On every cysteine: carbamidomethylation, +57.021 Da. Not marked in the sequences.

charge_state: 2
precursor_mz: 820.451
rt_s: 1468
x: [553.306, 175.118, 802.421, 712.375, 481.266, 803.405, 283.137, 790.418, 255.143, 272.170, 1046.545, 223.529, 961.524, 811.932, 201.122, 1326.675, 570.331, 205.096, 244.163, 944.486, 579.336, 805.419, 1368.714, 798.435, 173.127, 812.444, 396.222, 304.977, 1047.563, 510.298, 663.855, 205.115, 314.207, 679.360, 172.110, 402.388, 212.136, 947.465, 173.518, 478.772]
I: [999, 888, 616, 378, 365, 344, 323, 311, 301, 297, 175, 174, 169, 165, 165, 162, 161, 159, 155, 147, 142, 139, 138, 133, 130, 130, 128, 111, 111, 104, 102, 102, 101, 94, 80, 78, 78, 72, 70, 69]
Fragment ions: y1+ +R (175.118), y2+ +P (272.170), y5+ +VAH (579.336), y7+ +PE (805.419), y8+ +R (961.524), y8++ (481.266), y11+ +LHD (1326.675), y11++ (663.855), b2+ +TV (201.122), b3+ +I (314.207), b6+ +LHD (679.360), b12+ (1368.714), y2-NH3+ (255.143), y8-NH3+ (944.486), a2+ (173.127), precursor-NH3++ (811.932)
Putative peptide: TVILHDRPEVAHPR, 99%
Monoisotopic mass: 1638.8954 Da | Intensity explained: 41% | Cleavages seen: 7 of 13 | Protein match: SAFB-like transcription modulator (Sltm, Q8CH25) | Taxon: Mus musculus | Neutral mass: 1638.887 Da | Residues the ladder does not order: T1-V2, L4-D6, P8-E9, V10-H12

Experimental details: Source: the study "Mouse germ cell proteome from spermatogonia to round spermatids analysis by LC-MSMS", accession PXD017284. Source organism: Mus musculus. Conditions of this sample: material: male germ cells; fraction: fraction 2. Protein cleavage by trypsin. Note that the data were acquired on Q Exactive HF with HCD fragmentation.